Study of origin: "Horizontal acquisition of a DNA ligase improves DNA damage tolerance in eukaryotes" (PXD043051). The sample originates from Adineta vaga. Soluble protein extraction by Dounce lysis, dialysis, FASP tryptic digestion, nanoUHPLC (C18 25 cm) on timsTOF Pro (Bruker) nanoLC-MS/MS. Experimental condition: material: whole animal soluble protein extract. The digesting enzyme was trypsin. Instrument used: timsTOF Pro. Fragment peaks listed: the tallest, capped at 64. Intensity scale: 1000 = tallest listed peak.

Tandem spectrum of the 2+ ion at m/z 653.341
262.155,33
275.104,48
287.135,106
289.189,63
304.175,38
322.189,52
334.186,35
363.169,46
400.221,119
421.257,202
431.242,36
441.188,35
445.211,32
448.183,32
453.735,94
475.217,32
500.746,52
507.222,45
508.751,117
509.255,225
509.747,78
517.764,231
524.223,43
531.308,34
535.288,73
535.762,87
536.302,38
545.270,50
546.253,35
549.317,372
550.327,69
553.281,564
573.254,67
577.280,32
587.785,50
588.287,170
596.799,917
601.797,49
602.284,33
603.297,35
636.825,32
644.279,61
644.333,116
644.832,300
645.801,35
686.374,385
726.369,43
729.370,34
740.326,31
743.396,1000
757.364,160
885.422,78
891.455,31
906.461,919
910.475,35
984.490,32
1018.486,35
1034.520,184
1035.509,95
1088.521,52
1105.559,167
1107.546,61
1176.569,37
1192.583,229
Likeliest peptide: ISAQYGHQVFR
Confidence in the match: almost certain
Modifications: none | Bonds covered: 9 of 10 | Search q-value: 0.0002
What each peak is:
262.155,33 n/a
275.104,48 n/a
287.135,106 int SAQ
289.189,63 n/a
304.175,38 y(2)-H2O+
322.189,52 y(2)+
334.186,35 n/a
363.169,46 int AQY
400.221,119 b(4)+
421.257,202 y(3)+
431.242,36 n/a
441.188,35 n/a
445.211,32 n/a
448.183,32 n/a
453.735,94 y(7)++
475.217,32 n/a
500.746,52 n/a
507.222,45 n/a
508.751,117 n/a
509.255,225 y(8)-NH3++
509.747,78 n/a
517.764,231 y(8)++
524.223,43 n/a
531.308,34 y(4)-H2O+
535.288,73 n/a
535.762,87 n/a
536.302,38 n/a
545.270,50 b(5)-H2O+
546.253,35 b(5)-NH3+
549.317,372 y(4)+
550.327,69 n/a
553.281,564 y(9)++
573.254,67 n/a
577.280,32 n/a
587.785,50 n/a
588.287,170 y(10)-NH3++
596.799,917 y(10)++
601.797,49 n/a
602.284,33 n/a
603.297,35 n/a
636.825,32 n/a
644.279,61 n/a
644.333,116 precursor-H2O++
644.832,300 precursor-NH3++
645.801,35 n/a
686.374,385 y(5)+
726.369,43 y(6)-NH3+
729.370,34 a(7)+
740.326,31 n/a
743.396,1000 y(6)+
757.364,160 b(7)+
885.422,78 b(8)+
891.455,31 n/a
906.461,919 y(7)+
910.475,35 n/a
984.490,32 b(9)+
1018.486,35 n/a
1034.520,184 y(8)+
1035.509,95 n/a
1088.521,52 y(9)-NH3+
1105.559,167 y(9)+
1107.546,61 n/a
1176.569,37 n/a
1192.583,229 y(10)+